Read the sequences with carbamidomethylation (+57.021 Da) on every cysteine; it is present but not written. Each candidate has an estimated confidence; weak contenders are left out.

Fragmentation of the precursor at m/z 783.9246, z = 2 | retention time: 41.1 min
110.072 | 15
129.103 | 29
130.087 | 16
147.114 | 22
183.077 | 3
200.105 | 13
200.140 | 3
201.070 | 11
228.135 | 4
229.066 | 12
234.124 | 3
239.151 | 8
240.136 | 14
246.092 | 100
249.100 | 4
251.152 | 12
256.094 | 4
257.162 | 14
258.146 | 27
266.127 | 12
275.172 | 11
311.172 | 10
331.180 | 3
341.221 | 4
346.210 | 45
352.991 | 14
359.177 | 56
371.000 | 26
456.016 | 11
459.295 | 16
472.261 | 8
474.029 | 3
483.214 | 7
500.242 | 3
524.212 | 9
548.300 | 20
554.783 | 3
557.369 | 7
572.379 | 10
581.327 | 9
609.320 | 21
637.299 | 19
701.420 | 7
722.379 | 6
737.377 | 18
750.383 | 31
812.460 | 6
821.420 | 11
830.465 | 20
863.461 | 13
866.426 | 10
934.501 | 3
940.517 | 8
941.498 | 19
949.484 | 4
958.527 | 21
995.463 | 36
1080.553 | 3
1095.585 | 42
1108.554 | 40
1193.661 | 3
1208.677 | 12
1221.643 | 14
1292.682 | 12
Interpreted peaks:
mz,ion
147.114,y(1)
275.172,y(2)
346.210,y(3)
459.295,y(4)
572.379,y(5)
701.420,y(6)
830.465,y(7)
958.527,y(8)
1095.585,y(9)
548.300,y(9)²⁺
1208.677,y(10)
246.092,b(2)
359.177,b(3)
472.261,b(4)
609.320,b(5)
737.377,b(6)
866.426,b(7)
995.463,b(8)
1108.554,b(9)
554.783,b(9)²⁺
1221.643,b(10)
1292.682,b(11)
129.103,y(1)-H2O
130.087,y(1)-NH3
257.162,y(2)-H2O
258.146,y(2)-NH3
812.460,y(7)-H2O
940.517,y(8)-H2O
941.498,y(8)-NH3
229.066,b(2)-NH3
331.180,a(3)
581.327,a(5)
1080.553,a(9)
200.105,int AQ
200.140,int NI-CO
228.135,int NI
251.152,int LH
266.127,int HQ
341.221,int NIL
524.212,int HQEE
110.072,imm(H)
Possible sequences:
1. MNILHQEELIAQK, probability 0.99
Mods: none
Calculated monoisotopic mass: 1565.8236 Da
Matched intensity: 78%
Backbone bonds with an ion: 11 of 12
Source protein: SURP and G-patch domain-containing protein 1 (SUGP1, Q8IWZ8)
Position in protein: 30-42
Species: Homo sapiens

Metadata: Sampled organism(s): Homo sapiens. Spectra were acquired by HCD fragmentation.